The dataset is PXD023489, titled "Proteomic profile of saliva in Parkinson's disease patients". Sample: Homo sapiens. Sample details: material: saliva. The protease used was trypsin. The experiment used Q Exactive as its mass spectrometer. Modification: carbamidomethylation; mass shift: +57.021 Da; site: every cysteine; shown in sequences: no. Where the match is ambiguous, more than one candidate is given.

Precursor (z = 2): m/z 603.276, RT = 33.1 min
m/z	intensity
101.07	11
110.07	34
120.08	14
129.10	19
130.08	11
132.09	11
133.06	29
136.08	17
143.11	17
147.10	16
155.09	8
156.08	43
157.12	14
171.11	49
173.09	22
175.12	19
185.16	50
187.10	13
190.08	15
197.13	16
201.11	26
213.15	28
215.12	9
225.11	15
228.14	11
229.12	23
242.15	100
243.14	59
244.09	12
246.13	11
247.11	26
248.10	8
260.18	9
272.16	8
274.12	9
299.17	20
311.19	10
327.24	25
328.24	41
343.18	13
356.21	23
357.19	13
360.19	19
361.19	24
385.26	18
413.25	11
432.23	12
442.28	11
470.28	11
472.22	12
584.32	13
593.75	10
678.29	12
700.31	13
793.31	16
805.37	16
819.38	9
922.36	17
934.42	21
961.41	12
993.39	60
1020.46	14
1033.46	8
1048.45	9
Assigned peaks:
y1 175.12
y5 678.29
y6 793.31
y7 922.36
y8 993.39
Best match: VLAEDEEMNR, 0.90
PTMs: none; Calculated monoisotopic mass: 1204.5394 Da; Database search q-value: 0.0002